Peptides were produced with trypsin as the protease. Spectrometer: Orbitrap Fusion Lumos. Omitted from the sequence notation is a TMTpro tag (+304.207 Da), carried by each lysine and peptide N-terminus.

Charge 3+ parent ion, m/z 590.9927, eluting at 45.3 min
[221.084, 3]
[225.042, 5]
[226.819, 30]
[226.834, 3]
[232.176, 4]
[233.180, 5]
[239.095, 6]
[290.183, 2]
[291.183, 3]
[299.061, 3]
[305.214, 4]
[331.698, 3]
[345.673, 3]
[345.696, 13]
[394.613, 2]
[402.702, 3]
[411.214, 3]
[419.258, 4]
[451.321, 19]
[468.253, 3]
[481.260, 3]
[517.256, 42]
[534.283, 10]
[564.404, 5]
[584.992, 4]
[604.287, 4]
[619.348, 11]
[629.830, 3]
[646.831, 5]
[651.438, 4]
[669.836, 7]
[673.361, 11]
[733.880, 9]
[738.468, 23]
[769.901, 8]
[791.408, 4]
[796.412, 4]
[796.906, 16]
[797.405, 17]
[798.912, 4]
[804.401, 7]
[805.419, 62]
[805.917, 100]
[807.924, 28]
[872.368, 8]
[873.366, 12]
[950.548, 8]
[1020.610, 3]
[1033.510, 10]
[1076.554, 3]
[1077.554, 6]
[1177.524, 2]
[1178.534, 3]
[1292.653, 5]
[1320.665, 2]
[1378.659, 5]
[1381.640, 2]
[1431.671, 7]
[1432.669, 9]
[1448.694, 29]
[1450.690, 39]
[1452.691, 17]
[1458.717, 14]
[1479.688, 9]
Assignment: NDRMPDSSLK - 99%
Formula: C62[13C]14H129N17[15N]4O24S
Theoretical neutral mass: 1769.9591 Da
Mass error: -1.6 ppm
Matched intensity: 27%
Backbone bonds with an ion: 8 of 9
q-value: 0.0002
Precursor neutral mass: 1769.956 Da
Ion assignments: 517.256: b6++ | 738.468: y4+ | 451.321: y1+ | 345.696: b3++ | 619.348: y8++ | 673.361: b3-NH3+ | 534.283: b2+ | 1033.510: b6+ | 950.548: y6+ | 804.401: b4-NH3+ | 1292.653: a9+ | 564.404: y2+ | 651.438: y3+ | 419.258: b1+ | 584.992: precursor-H2O+++ | 604.287: b8++ | 305.214: tag ion | 402.702: b4-NH3++ | 411.214: b4++ | 1320.665: b9+